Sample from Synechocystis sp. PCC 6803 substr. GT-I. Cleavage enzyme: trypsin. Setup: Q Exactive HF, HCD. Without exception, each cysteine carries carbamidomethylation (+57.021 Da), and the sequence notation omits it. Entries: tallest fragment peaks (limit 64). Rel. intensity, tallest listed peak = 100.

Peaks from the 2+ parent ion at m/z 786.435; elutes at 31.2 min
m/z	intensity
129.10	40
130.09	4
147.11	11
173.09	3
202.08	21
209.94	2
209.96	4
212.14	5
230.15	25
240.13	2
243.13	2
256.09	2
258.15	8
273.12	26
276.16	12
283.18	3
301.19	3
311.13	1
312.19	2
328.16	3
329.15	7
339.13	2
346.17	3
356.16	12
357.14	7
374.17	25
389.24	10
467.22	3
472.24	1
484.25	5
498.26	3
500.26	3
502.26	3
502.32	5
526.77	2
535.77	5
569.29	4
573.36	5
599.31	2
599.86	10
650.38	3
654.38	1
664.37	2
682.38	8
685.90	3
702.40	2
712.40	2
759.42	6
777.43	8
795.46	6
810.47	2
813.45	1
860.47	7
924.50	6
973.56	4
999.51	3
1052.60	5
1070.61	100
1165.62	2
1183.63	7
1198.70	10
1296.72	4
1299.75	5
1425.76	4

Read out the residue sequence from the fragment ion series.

For precursor m/z 786.435 and charge 2+: neutral mass 1570.855 Da.

y ladder, read from the C-terminal end, beginning with water plus a proton (19.018):
y1 147.11: +128.09 = K
y2 276.16: +129.05 = E
y3 389.24: +113.08 = L/I
y4 502.32: +113.08 = L/I
y5 573.36: +71.04 = A
y6 702.40: +129.04 = E
y7 759.42: +57.02 = G
y8 860.47: +101.05 = T
y9 973.56: +113.09 = L/I
y10 1070.61: +97.05 = P
y11 1198.70: +128.09 = K
y12 1299.75: +101.05 = T
The whole peptide (MH+) lies 272.11 above the last y ion, matching a gap, not read here

The b ladder begins at 1.007 (a proton) and is read from the N-terminus:
b2 202.08: +201.07 = possibly N + S (order not shown)
b3 273.12: +71.04 = A
b4 374.17: +101.05 = T
b5 502.26: +128.09 = K
b6 599.31: +97.05 = P
b7 712.40: +113.09 = L/I
b8 813.45: +101.05 = T
b ion 999.51: +186.06 = possibly W, or A + D, or E + G (order not shown)
b ion 1183.63: +184.12 = possibly A + L/I (order not shown)
b ion 1296.72: +113.09 = L/I
b ion 1425.76: +129.04 = E
Step from the final b ion to the whole peptide (MH+ - H2O): 128.09 = K

Sequence with mass gaps: [201.07 Da]ATKPLTGEALLEK. I and L are not distinguished.

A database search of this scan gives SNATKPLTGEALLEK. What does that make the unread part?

Gap 201.07 -> SN (201.075)
Calculated mass 1570.857 Da; observed 1570.855 Da.

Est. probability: 0.99
Peak annotations:
- y(1)-H2O, 129.10
- y(1)-NH3, 130.09
- y(1), 147.11
- int(AT), 173.09
- b(2), 202.08
- int(TK-H2O), 212.14
- int(TK), 230.15
- int(LE), 243.13
- b(3)-NH3, 256.09
- y(2)-H2O, 258.15
- b(3), 273.12
- y(2), 276.16
- int(ATK-H2O), 283.18
- int(ATK), 301.19
- int(PLT), 312.19
- a(4), 346.17
- b(4)-H2O, 356.16
- b(4)-NH3, 357.14
- b(4), 374.17
- y(3), 389.24
- b(5)-H2O, 484.25
- int(PLTGE), 498.26
- b(10) 2+, 500.26
- b(5), 502.26
- y(4), 502.32
- b(11)-H2O 2+, 526.77
- b(11) 2+, 535.77
- int(PLTGEA), 569.29
- y(5), 573.36
- b(6), 599.31
- y(11) 2+, 599.86
- y(12) 2+, 650.38
- y(13) 2+, 685.90
- y(6), 702.40
- b(7), 712.40
- y(7), 759.42
- parent-H2O 2+, 777.43
- b(8), 813.45
- y(8), 860.47
- y(9), 973.56
- b(10), 999.51
- y(10)-H2O, 1052.60
- y(10), 1070.61
- b(12)-H2O, 1165.62
- b(12), 1183.63
- y(11), 1198.70
- b(13), 1296.72
- y(12), 1299.75
- b(14), 1425.76